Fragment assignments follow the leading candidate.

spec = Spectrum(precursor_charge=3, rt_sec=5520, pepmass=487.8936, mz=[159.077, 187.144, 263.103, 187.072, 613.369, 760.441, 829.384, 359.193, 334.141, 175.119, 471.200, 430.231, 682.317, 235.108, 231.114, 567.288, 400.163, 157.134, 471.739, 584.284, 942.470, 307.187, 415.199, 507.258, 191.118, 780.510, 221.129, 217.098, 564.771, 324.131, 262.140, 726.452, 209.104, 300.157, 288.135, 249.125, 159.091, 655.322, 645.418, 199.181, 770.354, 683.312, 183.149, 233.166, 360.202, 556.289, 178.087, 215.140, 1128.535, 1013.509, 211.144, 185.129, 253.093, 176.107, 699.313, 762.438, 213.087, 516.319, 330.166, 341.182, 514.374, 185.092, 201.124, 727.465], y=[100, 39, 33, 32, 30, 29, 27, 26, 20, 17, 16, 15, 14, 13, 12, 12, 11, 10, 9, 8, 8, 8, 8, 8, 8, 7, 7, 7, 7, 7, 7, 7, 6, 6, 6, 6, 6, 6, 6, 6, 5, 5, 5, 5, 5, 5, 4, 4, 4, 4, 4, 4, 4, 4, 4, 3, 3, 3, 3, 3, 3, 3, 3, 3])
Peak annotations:
- 157.134: internal-AL-CO
- 159.077: a2
- 185.092: internal-PD-CO
- 185.129: internal-AL
- 187.072: b2
- 209.104: internal-HA
- 213.087: internal-PD
- 235.108: internal-FD-CO
- 253.093: internal-DH
- 262.140: y2
- 263.103: internal-FD
- 300.157: internal-DAL
- 324.131: internal-DHA
- 334.141: b3
- 341.182: y3-H2O
- 359.193: y3
- 400.163: internal-FDH
- 415.199: y7++
- 430.231: y4
- 471.200: internal-FDHA
- 471.739: y8++
- 507.258: y9++
- 564.771: y10++
- 567.288: y5
- 682.317: y6
- 829.384: y7
- 942.470: y8
- 1013.509: y9
- 1128.535: y10
First choice: DAFDALFDHAPDK
Confidence: 0.99
PTMs: none | Calculated mass: 1460.6572 Da | Precursor error: +1.2 ppm | Source protein: Calponin-homology (CH) domain-containing protein (101739139, A0A8R2QWN0) | Species: Bombyx mori | Residues whose order the peaks leave open: D1-A2, D12-K13
Likely co-fragmented peptide: TIDMILIR, 2+, precursor 487.79. Ions: y1 175.119, b2 215.140, b3 330.166, y4 514.374, y5 645.418, y6 760.441

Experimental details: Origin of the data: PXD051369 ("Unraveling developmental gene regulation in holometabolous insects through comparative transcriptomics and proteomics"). Sample species: Bombyx mori. Sample conditions: material: whole animal; time: pupa, day 3 post-pupation; stage: pupa. The digest was prepared with trypsin. Mass spectrometer: Orbitrap Exploris 480. Fragmentation method: HCD.